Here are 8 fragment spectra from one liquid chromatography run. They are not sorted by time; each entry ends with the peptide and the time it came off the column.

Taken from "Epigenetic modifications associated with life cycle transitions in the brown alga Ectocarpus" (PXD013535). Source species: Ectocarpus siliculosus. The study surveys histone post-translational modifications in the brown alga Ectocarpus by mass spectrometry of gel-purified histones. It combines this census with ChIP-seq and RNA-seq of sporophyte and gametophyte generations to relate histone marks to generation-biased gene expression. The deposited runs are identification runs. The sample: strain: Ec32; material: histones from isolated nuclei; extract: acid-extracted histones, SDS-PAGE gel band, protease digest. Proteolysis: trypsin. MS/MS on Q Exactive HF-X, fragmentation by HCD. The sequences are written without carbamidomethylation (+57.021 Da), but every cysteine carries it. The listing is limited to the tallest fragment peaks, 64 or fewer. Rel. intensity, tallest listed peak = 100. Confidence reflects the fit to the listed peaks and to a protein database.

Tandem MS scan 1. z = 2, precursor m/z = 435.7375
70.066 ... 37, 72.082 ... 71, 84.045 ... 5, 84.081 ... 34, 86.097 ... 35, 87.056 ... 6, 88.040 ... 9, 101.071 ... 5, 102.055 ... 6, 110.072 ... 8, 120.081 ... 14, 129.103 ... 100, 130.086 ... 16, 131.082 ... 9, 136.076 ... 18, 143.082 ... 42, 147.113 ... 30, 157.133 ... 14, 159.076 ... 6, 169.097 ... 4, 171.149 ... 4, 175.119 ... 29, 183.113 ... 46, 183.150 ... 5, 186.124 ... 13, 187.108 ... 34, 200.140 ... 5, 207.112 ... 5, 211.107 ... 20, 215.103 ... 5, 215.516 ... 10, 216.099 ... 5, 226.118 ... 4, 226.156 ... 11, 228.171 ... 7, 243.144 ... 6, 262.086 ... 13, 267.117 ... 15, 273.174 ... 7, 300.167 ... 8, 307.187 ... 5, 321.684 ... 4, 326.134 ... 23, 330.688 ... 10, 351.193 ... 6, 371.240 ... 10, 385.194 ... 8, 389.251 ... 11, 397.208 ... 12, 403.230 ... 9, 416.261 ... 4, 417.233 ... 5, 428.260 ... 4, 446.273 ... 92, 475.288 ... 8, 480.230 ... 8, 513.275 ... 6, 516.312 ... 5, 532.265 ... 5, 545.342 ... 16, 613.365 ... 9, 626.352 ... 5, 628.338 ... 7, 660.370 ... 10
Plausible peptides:
#1 [-17.0265]-QVDVGGGKK - 99%
What each peak is:
72.082: V immonium
84.045: a1
84.081: K-NH3 immonium
88.040: D immonium
101.071: Q immonium
129.103: y1-H2O
130.086: y1-NH3
147.113: y1
183.113: a2
211.107: b2
243.144: internal GGK
273.174: y6^2+
300.167: internal GGGK
321.684: y7-H2O^2+
326.134: b3
330.688: y7^2+
371.240: y4-H2O
389.251: y4
446.273: y5
545.342: y6
660.370: y7
RT: 24.3 min

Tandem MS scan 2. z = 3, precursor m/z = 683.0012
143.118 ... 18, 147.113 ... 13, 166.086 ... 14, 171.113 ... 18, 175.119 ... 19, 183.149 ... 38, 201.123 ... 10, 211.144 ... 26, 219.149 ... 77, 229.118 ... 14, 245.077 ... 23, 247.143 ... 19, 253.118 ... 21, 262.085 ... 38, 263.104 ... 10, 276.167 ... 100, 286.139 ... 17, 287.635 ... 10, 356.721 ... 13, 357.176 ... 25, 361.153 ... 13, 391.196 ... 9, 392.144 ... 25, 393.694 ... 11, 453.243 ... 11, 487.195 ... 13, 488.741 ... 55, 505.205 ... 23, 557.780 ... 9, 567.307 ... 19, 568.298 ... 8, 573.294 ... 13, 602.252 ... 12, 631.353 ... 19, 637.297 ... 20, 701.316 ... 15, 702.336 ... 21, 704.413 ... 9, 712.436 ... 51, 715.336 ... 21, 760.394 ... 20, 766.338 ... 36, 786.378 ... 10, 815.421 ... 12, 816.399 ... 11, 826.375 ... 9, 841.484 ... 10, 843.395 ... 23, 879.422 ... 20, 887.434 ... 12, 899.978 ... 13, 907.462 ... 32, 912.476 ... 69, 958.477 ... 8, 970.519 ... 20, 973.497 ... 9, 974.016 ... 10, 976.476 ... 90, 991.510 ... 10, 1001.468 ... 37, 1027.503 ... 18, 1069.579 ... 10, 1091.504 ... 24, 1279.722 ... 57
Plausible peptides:
#1 NM[+15.9949]VGSPIAGLDPLEM[+15.9949]VDTR - 99%
What each peak is:
175.119: y1
262.085: b2
276.167: y2
286.139: internal GLD
357.176: internal AGLD
361.153: b3
391.196: y3
487.195: b5-H2O
488.741: y8^2+
505.205: b5
573.294: y5-CH4SO
602.252: b6
637.297: y5
701.316: internal PLEM[+15.9949]VD
702.336: y6-CH4SO
715.336: b7
766.338: y6
786.378: b8
815.421: y7-CH4SO
826.375: b9-NH3
843.395: b9
879.422: y7
912.476: y8-CH4SO
976.476: y8
1027.503: y9-CH4SO
1091.504: y9
Further peaks fit a co-eluting peptide: VFDEFKPLVEEPQNLIK [z=3] - y1 147.113, b2 247.143, y6 712.436, y8 970.519, y9 1069.579, y11 1279.722
RT: 78.0 min

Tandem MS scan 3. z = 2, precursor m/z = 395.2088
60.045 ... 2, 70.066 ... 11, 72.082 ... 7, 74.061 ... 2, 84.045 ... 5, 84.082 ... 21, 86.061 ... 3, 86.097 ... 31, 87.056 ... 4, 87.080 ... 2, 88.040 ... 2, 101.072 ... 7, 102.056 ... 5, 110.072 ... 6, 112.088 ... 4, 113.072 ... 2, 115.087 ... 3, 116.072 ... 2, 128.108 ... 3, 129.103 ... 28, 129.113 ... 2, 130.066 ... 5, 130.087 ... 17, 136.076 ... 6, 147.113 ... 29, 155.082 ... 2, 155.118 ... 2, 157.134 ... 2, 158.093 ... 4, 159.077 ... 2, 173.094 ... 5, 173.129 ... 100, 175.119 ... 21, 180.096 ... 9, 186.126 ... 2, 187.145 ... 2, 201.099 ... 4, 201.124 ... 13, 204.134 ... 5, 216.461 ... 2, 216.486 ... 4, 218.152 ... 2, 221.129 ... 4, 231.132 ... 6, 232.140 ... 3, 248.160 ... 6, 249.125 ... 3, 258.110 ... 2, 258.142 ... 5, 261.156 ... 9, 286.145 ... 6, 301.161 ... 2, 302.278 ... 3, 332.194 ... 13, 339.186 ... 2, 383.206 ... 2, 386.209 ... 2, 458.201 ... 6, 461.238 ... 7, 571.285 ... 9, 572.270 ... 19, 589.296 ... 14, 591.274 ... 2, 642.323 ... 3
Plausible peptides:
#1 SIQEAGGK - 99%
What each peak is:
60.045: a1
84.045: E-H2O immonium
84.082: K-NH3 immonium
86.097: L/I immonium
101.072: Q immonium
102.056: E immonium
129.103: y1-H2O
130.087: y1-NH3
147.113: y1
173.129: a2
186.126: y2-H2O
201.124: b2
204.134: y2
258.110: internal QE
261.156: y3
286.145: y6-H2O^2+
332.194: y4
386.209: prec-H2O^2+
461.238: y5
571.285: y6-H2O
572.270: y6-NH3
589.296: y6
RT: 17.8 min

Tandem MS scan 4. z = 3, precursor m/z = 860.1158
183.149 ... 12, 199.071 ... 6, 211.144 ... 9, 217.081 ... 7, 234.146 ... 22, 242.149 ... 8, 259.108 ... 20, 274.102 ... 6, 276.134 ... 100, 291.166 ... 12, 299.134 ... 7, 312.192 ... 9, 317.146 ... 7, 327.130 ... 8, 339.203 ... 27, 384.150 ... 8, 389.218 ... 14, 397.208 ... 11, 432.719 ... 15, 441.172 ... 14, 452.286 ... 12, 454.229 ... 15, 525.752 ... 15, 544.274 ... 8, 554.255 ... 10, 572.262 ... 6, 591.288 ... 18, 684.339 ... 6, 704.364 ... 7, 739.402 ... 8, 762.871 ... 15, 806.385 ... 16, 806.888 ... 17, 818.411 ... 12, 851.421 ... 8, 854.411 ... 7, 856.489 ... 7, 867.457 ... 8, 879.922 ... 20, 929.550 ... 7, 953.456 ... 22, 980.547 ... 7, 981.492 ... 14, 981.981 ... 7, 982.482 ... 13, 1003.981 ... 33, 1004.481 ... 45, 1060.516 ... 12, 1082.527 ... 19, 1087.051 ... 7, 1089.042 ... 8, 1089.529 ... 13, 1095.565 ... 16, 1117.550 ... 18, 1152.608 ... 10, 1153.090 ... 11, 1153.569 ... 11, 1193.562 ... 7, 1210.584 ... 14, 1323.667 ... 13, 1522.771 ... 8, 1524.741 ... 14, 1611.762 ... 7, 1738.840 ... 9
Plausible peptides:
#1 FQLPIQLSEAQLQTYNIHYSGK - 99%
What each peak is:
259.108: b2-NH3
276.134: b2
291.166: y3
339.203: internal QLP
389.218: b3
452.286: internal QLPI
454.229: y4
591.288: y5
818.411: y7
981.981: y17-NH3^2+
982.482: y17-NH3^2+ M+1
1082.527: y9
1087.051: y19-NH3^2+
1095.565: y19^2+
1193.562: y10-NH3
1210.584: y10
1323.667: y11
1522.771: y13
1738.840: y15
RT: 80.7 min

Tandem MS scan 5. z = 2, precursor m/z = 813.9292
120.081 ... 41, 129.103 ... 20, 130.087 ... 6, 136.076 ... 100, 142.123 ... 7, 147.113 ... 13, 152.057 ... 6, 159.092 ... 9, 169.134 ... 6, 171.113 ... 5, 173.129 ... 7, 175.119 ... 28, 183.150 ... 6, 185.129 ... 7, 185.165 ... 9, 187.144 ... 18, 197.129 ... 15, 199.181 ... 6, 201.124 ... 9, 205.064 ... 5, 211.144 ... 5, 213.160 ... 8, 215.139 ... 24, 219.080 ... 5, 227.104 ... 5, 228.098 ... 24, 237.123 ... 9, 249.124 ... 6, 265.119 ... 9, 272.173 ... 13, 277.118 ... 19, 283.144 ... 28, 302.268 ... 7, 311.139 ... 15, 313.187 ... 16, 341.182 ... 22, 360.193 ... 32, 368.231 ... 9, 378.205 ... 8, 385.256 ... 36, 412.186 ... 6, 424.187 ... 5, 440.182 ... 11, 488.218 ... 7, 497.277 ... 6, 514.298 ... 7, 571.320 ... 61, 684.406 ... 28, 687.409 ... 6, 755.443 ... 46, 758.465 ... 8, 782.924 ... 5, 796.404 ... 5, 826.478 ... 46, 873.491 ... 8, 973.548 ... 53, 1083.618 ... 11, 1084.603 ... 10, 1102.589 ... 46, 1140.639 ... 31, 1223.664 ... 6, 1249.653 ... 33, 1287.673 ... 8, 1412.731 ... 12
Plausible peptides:
#1 LTYFEFAALGEPLR - 99%
What each peak is:
120.081: F immonium
136.076: Y immonium
171.113: internal LG
175.119: y1
183.150: internal PL-CO
185.129: internal AL
187.144: a2
197.129: b2-H2O
211.144: internal PL
215.139: b2
227.104: internal EP
237.123: internal TY-CO
249.124: internal FE-CO
265.119: internal TY
277.118: internal FE
283.144: internal YF-CO
311.139: internal YF
313.187: internal AALG
360.193: b3-H2O
368.231: y3-NH3
378.205: b3
385.256: y3
412.186: internal TYF
424.187: internal FEF
440.182: internal YFE
497.277: y4-NH3
514.298: y4
571.320: y5
684.406: y6
755.443: y7
826.478: y8
973.548: y9
1102.589: y10
1249.653: y11
1412.731: y12
RT: 89.5 min

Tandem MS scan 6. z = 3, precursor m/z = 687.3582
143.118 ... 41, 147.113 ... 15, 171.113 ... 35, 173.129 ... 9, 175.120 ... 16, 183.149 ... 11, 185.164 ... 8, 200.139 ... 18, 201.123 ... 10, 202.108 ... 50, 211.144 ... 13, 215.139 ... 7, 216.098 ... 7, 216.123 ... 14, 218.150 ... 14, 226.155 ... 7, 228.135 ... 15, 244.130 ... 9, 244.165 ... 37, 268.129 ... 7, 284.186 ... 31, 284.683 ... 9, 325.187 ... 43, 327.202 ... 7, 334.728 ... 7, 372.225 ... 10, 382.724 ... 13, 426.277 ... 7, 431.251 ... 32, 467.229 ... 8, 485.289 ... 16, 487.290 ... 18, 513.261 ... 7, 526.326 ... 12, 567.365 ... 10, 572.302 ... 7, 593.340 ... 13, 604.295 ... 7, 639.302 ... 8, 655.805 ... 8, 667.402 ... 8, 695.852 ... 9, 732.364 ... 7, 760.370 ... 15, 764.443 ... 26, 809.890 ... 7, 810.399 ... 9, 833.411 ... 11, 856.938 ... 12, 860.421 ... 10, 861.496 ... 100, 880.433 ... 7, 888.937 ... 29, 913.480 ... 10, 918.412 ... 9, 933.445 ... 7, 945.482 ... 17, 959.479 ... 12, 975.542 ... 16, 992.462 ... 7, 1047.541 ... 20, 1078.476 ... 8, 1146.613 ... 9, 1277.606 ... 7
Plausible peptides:
#1 AVIGTVELAKEEM[+15.9949]TAEGAPK - 99%
What each peak is:
143.118: a2
147.113: y1
171.113: b2
226.155: y2-H2O
244.165: y2
372.225: y4
572.302: y6
639.302: y12^2+
695.852: y13^2+
760.370: y14^2+
856.938: y17-CH4SO^2+
860.421: y16^2+
880.433: y17-NH3^2+
888.937: y17^2+
913.480: y18-CH4SO^2+
945.482: y18^2+
1078.476: y10
1277.606: y12
RT: 52.1 min

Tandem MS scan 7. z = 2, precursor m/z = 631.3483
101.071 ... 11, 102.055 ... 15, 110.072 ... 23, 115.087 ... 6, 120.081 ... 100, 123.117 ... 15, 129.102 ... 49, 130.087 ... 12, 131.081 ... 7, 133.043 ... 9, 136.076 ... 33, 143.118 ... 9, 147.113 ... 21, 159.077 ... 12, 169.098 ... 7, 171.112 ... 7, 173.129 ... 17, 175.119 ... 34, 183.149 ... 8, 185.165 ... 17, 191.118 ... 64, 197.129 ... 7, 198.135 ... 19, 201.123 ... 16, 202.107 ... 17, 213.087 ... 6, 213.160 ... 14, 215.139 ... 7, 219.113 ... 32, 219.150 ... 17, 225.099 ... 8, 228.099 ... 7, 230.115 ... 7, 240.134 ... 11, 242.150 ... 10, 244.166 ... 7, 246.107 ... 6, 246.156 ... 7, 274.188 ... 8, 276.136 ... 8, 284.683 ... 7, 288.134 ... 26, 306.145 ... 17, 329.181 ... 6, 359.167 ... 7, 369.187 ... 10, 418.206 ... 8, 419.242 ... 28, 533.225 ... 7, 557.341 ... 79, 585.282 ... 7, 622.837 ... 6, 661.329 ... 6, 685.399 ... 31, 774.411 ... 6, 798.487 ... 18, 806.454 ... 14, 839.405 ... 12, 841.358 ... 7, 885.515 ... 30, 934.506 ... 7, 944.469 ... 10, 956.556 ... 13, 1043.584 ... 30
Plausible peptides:
#1 AFSASLQPATLR - 99%
What each peak is:
101.071: Q immonium
120.081: F immonium
131.081: internal SA-CO
159.077: internal SA
169.098: internal PA
173.129: internal SL-CO
175.119: y1
191.118: a2
197.129: internal TL-H2O
201.123: internal SL
215.139: internal TL
219.113: b2
228.099: internal SAS-H2O
242.150: internal LQ
246.107: internal SAS
288.134: b3-H2O
306.145: b3
329.181: internal SLQ
557.341: y5
622.837: prec-NH3^2+
685.399: y6
798.487: y7
885.515: y8
956.556: y9
1043.584: y10
RT: 54.5 min

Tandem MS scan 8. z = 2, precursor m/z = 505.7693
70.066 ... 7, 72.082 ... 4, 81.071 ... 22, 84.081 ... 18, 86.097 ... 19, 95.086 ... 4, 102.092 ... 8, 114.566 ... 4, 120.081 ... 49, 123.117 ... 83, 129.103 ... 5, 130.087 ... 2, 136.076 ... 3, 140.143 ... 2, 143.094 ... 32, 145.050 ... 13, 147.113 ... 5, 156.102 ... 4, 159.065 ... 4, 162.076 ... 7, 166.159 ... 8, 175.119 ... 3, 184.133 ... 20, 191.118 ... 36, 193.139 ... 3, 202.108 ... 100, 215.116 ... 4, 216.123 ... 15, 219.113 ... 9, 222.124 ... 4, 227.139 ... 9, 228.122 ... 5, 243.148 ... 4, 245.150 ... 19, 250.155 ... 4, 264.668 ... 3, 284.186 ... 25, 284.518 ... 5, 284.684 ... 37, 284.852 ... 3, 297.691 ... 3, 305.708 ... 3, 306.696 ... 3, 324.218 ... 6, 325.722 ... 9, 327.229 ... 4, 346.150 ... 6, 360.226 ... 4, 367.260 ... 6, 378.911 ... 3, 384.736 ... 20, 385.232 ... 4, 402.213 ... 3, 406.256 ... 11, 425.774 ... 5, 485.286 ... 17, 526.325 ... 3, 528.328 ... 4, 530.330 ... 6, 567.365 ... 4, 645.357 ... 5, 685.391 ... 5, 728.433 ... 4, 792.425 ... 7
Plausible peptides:
#1 AFFDGINVK - 99%
What each peak is:
72.082: V immonium
84.081: K-NH3 immonium
86.097: L/I immonium
120.081: F immonium
129.103: y1-H2O
130.087: y1-NH3
147.113: y1
191.118: a2
219.113: b2
360.226: y3
530.330: y5
645.357: y6
792.425: y7
RT: 62.4 min